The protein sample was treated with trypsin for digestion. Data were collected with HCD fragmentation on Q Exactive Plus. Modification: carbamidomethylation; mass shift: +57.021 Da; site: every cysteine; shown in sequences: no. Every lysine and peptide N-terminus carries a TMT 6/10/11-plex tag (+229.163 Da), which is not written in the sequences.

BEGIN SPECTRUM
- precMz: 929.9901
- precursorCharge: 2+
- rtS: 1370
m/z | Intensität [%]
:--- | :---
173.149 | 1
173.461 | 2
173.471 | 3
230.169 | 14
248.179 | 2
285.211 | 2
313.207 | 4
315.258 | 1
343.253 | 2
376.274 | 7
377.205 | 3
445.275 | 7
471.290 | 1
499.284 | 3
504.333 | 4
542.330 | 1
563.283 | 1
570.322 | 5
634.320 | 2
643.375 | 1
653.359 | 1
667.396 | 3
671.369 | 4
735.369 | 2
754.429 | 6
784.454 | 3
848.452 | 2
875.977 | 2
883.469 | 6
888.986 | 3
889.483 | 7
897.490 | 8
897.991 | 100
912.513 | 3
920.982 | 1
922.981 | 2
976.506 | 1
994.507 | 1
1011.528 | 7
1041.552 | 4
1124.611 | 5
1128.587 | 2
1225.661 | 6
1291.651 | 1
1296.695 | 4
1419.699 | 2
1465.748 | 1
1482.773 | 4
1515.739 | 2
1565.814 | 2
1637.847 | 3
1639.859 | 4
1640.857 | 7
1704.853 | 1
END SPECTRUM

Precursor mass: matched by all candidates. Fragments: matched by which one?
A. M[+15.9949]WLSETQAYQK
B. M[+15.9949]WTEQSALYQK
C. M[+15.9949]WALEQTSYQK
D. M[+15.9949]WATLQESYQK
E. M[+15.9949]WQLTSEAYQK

Option D.

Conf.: 0.99
Peak annotations: 376.274 y1 | 504.333 y2 | 667.396 y3 | 754.429 y4 | 883.469 y5 | 1011.528 y6 | 1124.611 y7 | 1225.661 y8 | 1296.695 y9 | 1482.773 y10 | 377.205 b1 | 563.283 b2 | 634.320 b3 | 735.369 b4 | 848.452 b5 | 976.506 b6 | 994.507 y6-17 | 1465.748 y10-17 | 499.284 b2-64 | 570.322 b3-64 | 671.369 b4-64 | 784.454 b5-64 | 912.513 b6-64 | 1041.552 b7-64 | 1128.587 b8-64 | 1291.651 b9-64 | 1419.699 b10-64 | 897.991 precursor-64(2+) | 920.982 precursor-18(2+) | 230.169 intact tag